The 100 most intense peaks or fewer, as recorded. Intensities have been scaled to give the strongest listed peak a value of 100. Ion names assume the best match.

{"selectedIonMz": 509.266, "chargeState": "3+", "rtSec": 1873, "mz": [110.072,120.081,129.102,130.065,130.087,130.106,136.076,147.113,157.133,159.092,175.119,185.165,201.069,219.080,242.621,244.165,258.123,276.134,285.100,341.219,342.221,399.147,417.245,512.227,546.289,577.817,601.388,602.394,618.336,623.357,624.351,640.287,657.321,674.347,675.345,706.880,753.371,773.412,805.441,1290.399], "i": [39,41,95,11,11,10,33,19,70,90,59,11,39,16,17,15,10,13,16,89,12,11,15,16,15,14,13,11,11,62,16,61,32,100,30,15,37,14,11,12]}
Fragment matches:
674.347 y5
341.219 int(QLV)
640.287 b5
175.119 y1
110.072 imm. H
753.371 b6
657.321 y5-NH3
675.345 y5+i
512.227 b4
285.100 b2
546.289 y4
417.245 y3
773.412 y6
342.221 int(QLV)+i
399.147 b3
Candidates, best first: {"M(+15.99)HNIQLVQEIER": "98%"}
Chemical formula: C64H108N20O21S; Monoisotopic mass: 1524.7719 Da; Bonds covered: 9 of 11; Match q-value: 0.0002; Measured neutral mass: 1524.776 Da; Residues whose order the peaks leave open: M1-H2, I10-E11

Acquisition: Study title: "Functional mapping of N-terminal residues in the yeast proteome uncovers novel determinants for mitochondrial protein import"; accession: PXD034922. The analysed material came from Saccharomyces cerevisiae. Protein cleavage by trypsin. Acquisition details: instrument Q Exactive, fragmentation HCD.